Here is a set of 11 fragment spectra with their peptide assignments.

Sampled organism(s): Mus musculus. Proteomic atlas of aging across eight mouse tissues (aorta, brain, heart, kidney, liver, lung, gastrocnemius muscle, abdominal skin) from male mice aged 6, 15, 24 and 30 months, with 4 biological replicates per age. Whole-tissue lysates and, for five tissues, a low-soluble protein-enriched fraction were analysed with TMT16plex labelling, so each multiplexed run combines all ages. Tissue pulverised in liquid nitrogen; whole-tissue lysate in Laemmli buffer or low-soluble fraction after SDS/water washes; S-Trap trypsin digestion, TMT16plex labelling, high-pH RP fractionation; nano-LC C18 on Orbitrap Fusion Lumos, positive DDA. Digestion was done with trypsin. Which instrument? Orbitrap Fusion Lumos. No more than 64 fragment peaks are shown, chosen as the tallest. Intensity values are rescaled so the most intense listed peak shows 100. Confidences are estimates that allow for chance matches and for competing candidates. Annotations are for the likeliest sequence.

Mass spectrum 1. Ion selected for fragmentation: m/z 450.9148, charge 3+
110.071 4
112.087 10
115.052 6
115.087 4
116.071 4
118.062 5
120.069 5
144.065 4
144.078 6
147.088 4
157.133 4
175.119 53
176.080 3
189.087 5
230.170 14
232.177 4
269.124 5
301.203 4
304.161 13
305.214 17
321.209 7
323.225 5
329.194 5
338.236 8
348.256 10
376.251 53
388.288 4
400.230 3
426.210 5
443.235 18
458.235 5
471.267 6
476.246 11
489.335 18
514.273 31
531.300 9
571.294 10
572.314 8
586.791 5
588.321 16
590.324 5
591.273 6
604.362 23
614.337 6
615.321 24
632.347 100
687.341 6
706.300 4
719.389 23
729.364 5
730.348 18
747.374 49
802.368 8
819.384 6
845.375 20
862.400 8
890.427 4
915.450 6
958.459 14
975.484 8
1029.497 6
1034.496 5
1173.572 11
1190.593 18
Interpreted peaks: {"175.12": "y_1", "304.16": "y_2", "531.30": "y_4", "632.35": "y_5", "747.37": "y_6", "862.40": "y_7", "975.48": "y_8", "376.25": "b_1", "489.34": "b_2", "604.36": "b_3", "719.39": "b_4", "443.24": "y_3-NH3", "514.27": "y_4-NH3", "614.34": "y_5-H2O", "615.32": "y_5-NH3", "729.36": "y_6-H2O", "730.35": "y_6-NH3", "845.38": "y_7-NH3", "958.46": "y_8-NH3", "348.26": "a_1", "329.19": "int TAR", "458.24": "int TARE", "112.09": "R-NH3 immonium", "305.21": "cleaved tag"}
Ranked matches:
1) [TMTpro]-ALDDTARER (prob. 0.99)
Mods: a TMTpro tag on the N-terminus; Formula: C49[13C]7H96N16[15N]2O20; Error: +0.1 ppm; Organism: Mus musculus; Precursor neutral mass: 1349.723 Da

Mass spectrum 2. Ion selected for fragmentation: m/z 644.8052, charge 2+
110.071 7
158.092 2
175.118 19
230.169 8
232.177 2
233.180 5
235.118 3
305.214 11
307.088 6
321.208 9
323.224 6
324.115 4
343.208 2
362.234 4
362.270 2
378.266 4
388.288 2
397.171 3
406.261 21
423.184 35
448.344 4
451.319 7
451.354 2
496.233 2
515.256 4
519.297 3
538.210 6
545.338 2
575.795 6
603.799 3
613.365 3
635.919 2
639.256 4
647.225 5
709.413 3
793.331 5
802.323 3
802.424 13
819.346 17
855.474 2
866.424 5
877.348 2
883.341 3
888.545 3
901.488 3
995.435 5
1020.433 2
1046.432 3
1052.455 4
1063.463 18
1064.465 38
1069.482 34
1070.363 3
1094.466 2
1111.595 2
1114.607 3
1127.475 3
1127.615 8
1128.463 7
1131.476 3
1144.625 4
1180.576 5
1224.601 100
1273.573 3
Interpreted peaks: {"175.12": "y_1", "324.12": "y_2", "423.18": "y_3", "538.21": "y_4", "639.26": "y_5", "883.34": "y_7", "406.26": "b_1", "866.42": "b_5", "158.09": "y_1-NH3", "307.09": "y_2-NH3", "819.35": "y_7-CH4SO", "802.42": "b_5-CH4SO", "901.49": "b_6-CH4SO", "378.27": "a_1", "305.21": "cleaved tag"}
Ranked matches:
1) [+304.2071]-TPM[+15.9949]TDVC[+45.9877]R (prob. 0.90)
Organism: Mus musculus; Precursor neutral mass: 1287.596 Da

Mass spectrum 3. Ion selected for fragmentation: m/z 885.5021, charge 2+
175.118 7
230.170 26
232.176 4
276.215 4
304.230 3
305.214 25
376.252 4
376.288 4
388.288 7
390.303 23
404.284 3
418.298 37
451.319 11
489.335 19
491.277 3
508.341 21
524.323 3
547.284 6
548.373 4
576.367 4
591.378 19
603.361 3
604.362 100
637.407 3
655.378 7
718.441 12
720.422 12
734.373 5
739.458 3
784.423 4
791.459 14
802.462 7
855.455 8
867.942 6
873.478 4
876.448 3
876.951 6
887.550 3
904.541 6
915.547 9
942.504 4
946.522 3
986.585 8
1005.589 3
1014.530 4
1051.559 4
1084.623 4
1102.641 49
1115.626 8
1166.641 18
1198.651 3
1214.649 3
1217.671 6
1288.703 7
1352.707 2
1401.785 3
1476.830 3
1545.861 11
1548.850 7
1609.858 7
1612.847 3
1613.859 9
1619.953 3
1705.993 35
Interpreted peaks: {"451.32": "y_1", "508.34": "y_2", "655.38": "y_3", "784.42": "y_4", "855.46": "y_5", "1166.64": "y_8", "1352.71": "y_10", "418.30": "b_1", "489.34": "b_2", "604.36": "b_3", "802.46": "b_5", "915.55": "b_6", "986.59": "b_7", "1115.63": "b_8", "591.38": "y_3-CH4SO", "720.42": "y_4-CH4SO", "791.46": "y_5-CH4SO", "904.54": "y_6-CH4SO", "1005.59": "y_7-CH4SO", "1102.64": "y_8-CH4SO", "1217.67": "y_9-CH4SO", "1288.70": "y_10-CH4SO", "390.30": "a_1", "576.37": "a_3", "887.55": "a_6", "305.21": "cleaved tag"}
Ranked matches:
1) [TMTpro]-IADPTLAEM[Oxidation]GK[TMTpro] (prob. 0.99)
Mods: a TMTpro tag on the N-terminus, oxidation on M9 and a TMTpro tag on K11; Formula: C65[13C]14H134N14[15N]4O24S; Error: +0.4 ppm; Organism: Mus musculus; Precursor neutral mass: 1768.990 Da

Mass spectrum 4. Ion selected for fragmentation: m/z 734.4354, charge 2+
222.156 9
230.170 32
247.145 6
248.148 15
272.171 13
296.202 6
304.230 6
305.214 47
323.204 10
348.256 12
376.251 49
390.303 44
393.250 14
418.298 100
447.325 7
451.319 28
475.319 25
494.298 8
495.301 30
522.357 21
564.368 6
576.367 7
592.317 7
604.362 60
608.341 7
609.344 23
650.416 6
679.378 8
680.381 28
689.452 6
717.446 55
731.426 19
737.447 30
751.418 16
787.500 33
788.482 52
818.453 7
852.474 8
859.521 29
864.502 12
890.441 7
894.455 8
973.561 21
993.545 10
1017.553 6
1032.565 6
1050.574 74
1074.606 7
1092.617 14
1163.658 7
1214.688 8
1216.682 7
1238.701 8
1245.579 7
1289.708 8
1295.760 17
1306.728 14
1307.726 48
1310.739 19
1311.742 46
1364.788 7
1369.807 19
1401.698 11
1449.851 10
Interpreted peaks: {"451.32": "y_1", "522.36": "y_2", "650.42": "y_3", "737.45": "y_4", "852.47": "y_5", "1050.57": "y_7", "418.30": "b_1", "731.43": "b_4", "818.45": "b_5", "1017.55": "b_7", "1032.57": "y_7-H2O", "390.30": "a_1", "305.21": "cleaved tag"}
Ranked matches:
1) [TMTpro]-LPTDSQAK[TMTpro] (prob. 0.99)
Mods: a TMTpro tag on the N-terminus and a TMTpro tag on K8; Formula: C52[13C]14H112N12[15N]4O20; Error: -1.9 ppm; Organism: Mus musculus; Precursor neutral mass: 1466.856 Da

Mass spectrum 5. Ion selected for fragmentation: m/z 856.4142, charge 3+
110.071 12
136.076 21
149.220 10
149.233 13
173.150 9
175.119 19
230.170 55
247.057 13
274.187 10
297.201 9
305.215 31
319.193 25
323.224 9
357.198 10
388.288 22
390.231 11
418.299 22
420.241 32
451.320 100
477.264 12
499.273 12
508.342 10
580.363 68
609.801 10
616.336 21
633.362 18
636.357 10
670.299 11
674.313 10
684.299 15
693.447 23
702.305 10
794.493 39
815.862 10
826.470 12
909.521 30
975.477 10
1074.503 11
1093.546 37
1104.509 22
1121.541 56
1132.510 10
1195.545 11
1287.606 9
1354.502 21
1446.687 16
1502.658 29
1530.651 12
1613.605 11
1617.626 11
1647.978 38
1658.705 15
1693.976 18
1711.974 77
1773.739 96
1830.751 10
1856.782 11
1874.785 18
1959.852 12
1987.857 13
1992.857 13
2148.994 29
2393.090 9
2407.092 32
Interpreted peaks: {"451.32": "y_1", "580.36": "y_2", "693.45": "y_3", "794.49": "y_4", "909.52": "y_5", "1446.69": "y_9", "1074.50": "y_15++", "420.24": "b_1", "477.26": "b_2", "633.36": "b_3", "1121.54": "b_7", "609.80": "b_8++", "684.30": "b_9++", "1530.65": "b_10", "1658.71": "b_11", "1773.74": "b_12", "1874.79": "b_13", "1987.86": "b_14", "616.34": "b_3-NH3", "357.20": "b_4-NH3++", "826.47": "b_5-NH3", "975.48": "b_6-NH3", "1104.51": "b_7-NH3", "1856.78": "b_13-H2O", "1093.55": "a_7", "1502.66": "a_10", "247.06": "int PC[+45.9877]", "136.08": "Y immonium", "305.22": "cleaved tag"}
Ranked matches:
1) [+304.2071]-DGRPLC[+45.9877]EPC[+45.9877]YQDTLEK[+304.2071] (prob. 0.90)
Organism: Mus musculus; Precursor neutral mass: 2566.221 Da

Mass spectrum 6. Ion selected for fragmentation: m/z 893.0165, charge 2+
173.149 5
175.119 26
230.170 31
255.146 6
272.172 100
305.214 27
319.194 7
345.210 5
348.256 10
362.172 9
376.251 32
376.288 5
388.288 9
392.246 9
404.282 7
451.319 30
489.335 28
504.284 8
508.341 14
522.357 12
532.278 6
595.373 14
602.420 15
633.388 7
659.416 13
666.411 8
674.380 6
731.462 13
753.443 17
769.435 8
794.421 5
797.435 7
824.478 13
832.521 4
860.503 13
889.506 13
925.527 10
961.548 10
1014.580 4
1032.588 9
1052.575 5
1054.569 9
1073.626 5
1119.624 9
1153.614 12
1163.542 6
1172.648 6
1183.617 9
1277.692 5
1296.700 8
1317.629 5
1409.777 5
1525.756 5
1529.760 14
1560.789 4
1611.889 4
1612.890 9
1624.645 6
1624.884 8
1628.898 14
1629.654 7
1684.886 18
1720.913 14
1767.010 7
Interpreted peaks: {"451.32": "y_1", "508.34": "y_2", "595.37": "y_3", "666.41": "y_4", "753.44": "y_5", "824.48": "y_6", "925.53": "y_7", "1054.57": "y_8", "1183.62": "y_9", "1296.70": "y_10", "1409.78": "y_11", "376.25": "b_1", "489.34": "b_2", "602.42": "b_3", "731.46": "b_4", "860.50": "b_5", "961.55": "b_6", "1032.59": "b_7", "1119.62": "b_8", "1277.69": "b_10", "1014.58": "b_7-H2O", "1172.65": "b_9-H2O", "348.26": "a_1", "305.21": "cleaved tag"}
Ranked matches:
1) [TMTpro]-ALLEETASASGK[TMTpro] (prob. 0.99)
Mods: a TMTpro tag on the N-terminus and a TMTpro tag on K12; Formula: C65[13C]14H135N15[15N]4O26; Error: +0.4 ppm; Organism: Mus musculus; Precursor neutral mass: 1784.018 Da

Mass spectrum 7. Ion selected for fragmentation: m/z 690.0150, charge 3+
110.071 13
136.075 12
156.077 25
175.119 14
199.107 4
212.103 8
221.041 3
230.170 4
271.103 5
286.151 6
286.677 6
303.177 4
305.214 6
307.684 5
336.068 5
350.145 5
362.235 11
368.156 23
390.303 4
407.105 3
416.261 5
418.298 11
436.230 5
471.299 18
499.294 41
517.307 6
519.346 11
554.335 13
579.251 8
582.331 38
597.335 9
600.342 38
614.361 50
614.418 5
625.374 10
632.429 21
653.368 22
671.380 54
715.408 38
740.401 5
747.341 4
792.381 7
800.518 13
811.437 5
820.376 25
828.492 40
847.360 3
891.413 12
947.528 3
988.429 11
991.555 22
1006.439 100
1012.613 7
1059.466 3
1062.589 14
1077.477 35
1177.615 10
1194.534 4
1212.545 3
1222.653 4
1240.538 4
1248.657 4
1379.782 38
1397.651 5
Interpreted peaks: {"175.12": "y_1", "303.18": "y_2", "416.26": "y_3", "517.31": "y_4", "614.36": "y_5", "307.68": "y_5++", "715.41": "y_6", "828.49": "y_7", "991.56": "y_8", "1062.59": "y_9", "1177.62": "y_10", "1248.66": "y_11", "1397.65": "y_12", "362.24": "b_1", "499.29": "b_2", "600.34": "b_3", "671.38": "b_4", "820.38": "b_5", "891.41": "b_6", "1006.44": "b_7", "1077.48": "b_8", "1240.54": "b_9", "286.15": "y_2-NH3", "597.34": "y_5-NH3", "582.33": "b_3-H2O", "653.37": "b_4-H2O", "988.43": "b_7-H2O", "1059.47": "b_8-H2O", "471.30": "a_2", "792.38": "a_5", "1212.55": "a_9", "199.11": "int TP", "221.04": "int AC[+45.9877]", "336.07": "int C[+45.9877]AD", "407.11": "int AC[+45.9877]AD", "110.07": "H immonium", "136.08": "Y immonium", "305.21": "cleaved tag"}
Ranked matches:
1) [+304.2071]-GHTAC[+45.9877]ADAYLTPTIQR (prob. 0.90)
Organism: Mus musculus; Precursor neutral mass: 2067.023 Da

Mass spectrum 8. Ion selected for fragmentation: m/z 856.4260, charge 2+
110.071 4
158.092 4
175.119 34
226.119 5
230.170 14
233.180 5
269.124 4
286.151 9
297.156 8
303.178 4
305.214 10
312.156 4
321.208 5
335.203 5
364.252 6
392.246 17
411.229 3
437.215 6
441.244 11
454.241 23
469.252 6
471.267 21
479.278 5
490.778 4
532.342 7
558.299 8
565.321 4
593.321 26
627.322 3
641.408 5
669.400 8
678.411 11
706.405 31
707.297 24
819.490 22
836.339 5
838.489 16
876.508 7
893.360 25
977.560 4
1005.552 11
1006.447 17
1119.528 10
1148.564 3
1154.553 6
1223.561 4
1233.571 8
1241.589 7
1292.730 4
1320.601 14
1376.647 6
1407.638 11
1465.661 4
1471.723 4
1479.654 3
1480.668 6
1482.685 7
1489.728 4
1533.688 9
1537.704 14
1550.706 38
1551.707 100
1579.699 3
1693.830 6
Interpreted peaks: {"175.12": "y_1", "303.18": "y_2", "471.27": "y_4", "558.30": "y_5", "707.30": "y_6", "836.34": "y_7", "893.36": "y_8", "1006.45": "y_9", "1119.53": "y_10", "1233.57": "y_11", "1320.60": "y_12", "392.25": "b_1", "479.28": "b_2", "593.32": "b_3", "706.41": "b_4", "819.49": "b_5", "876.51": "b_6", "1005.55": "b_7", "1154.55": "b_8", "1241.59": "b_9", "158.09": "y_1-NH3", "286.15": "y_2-NH3", "454.24": "y_4-NH3", "1223.56": "b_9-H2O", "364.25": "a_1", "565.32": "a_3", "678.41": "a_4", "977.56": "a_7", "297.16": "int PAQ", "305.21": "cleaved tag"}
Ranked matches:
1) [+304.2071]-SSNLLGEC[+45.9877]SPAQR (prob. 0.90)
Organism: Mus musculus; Precursor neutral mass: 1710.837 Da

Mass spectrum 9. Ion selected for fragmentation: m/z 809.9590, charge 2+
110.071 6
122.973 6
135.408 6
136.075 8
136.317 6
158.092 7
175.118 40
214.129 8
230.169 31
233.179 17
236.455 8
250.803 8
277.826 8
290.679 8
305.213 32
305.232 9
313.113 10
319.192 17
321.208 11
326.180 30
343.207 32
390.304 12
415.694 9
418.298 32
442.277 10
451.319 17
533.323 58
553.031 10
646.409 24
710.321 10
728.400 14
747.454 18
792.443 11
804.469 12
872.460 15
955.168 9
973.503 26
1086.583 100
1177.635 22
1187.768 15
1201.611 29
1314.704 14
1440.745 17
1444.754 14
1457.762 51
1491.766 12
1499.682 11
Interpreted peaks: {"175.12": "y_1", "343.21": "y_3", "442.28": "y_4", "728.40": "y_8", "872.46": "y_10", "973.50": "y_11", "1086.58": "y_12", "1201.61": "y_13", "418.30": "b_1", "533.32": "b_2", "646.41": "b_3", "747.45": "b_4", "804.47": "b_5", "1177.64": "b_10", "158.09": "y_1-NH3", "326.18": "y_3-NH3", "390.30": "a_1", "305.21": "cleaved tag"}
Ranked matches:
1) [TMTpro]-LDLTGSGGTAVPAR (prob. 0.99)
Mods: a TMTpro tag on the N-terminus; Formula: C63[13C]7H120N18[15N]2O23; Error: +1.5 ppm; Organism: Mus musculus; Precursor neutral mass: 1617.903 Da

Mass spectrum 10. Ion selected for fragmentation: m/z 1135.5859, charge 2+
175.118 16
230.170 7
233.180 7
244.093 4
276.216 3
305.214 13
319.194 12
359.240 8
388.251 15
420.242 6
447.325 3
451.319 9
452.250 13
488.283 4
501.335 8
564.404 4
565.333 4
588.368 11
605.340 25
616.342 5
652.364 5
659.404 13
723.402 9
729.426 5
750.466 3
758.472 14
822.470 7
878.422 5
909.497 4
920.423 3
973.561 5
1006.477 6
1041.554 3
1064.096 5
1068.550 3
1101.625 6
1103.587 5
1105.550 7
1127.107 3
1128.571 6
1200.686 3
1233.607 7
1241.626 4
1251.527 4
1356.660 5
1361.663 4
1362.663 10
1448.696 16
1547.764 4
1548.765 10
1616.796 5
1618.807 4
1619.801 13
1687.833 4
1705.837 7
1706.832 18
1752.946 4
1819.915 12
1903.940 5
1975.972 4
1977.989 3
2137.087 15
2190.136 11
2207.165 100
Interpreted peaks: {"175.12": "y_1", "359.24": "y_3", "488.28": "y_4", "616.34": "y_5", "729.43": "y_6", "878.42": "y_7", "1006.48": "y_8", "1105.55": "y_9", "1233.61": "y_10", "1361.66": "y_11", "1448.70": "y_12", "1547.76": "y_13", "1618.81": "y_14", "1705.84": "y_15", "452.25": "b_1", "565.33": "b_2", "652.36": "b_3", "723.40": "b_4", "822.47": "b_5", "909.50": "b_6", "1687.83": "y_15-H2O", "501.34": "b_2-CH4SO", "588.37": "b_3-CH4SO", "659.40": "b_4-CH4SO", "758.47": "b_5-CH4SO", "973.56": "b_7-CH4SO", "1101.63": "b_8-CH4SO", "1200.69": "b_9-CH4SO", "1103.59": "p-CH4SO++", "305.21": "cleaved tag"}
Ranked matches:
1) [+304.2071]-M[+15.9949]LSAVSQQVQC[+45.9877]IQEALR (prob. 0.90)
Organism: Mus musculus; Precursor neutral mass: 2269.157 Da

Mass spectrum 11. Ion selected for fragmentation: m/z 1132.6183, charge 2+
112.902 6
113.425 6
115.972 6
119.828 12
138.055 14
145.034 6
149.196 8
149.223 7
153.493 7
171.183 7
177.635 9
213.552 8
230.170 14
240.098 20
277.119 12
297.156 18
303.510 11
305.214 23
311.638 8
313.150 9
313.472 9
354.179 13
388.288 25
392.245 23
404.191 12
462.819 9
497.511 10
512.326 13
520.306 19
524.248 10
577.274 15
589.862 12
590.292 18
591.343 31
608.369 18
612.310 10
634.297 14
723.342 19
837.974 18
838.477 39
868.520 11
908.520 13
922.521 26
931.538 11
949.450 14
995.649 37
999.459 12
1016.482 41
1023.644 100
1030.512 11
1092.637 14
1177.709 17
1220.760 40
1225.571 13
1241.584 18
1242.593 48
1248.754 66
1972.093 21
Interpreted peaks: {"590.29": "y_5", "1016.48": "y_11", "1241.58": "y_14", "392.25": "b_1", "520.31": "b_2", "591.34": "b_3", "1023.64": "b_4", "1177.71": "b_6", "1248.75": "b_7", "837.97": "b_13++", "277.12": "y_2-NH3", "404.19": "y_3-H2O", "999.46": "y_11-NH3", "995.65": "a_4", "1220.76": "a_7", "297.16": "int PAQ", "313.15": "int PGGT", "354.18": "int GPAQ", "305.21": "cleaved tag"}
Ranked matches:
1) [TMTpro]-SQAK[TMTpro]PGAPGGTGGPAQQF (prob. 0.90)
Mods: a TMTpro tag on the N-terminus and a TMTpro tag on K4; Formula: C87[13C]14H160N24[15N]4O30; Error: +0.6 ppm; Organism: Mus musculus; Precursor neutral mass: 2263.222 Da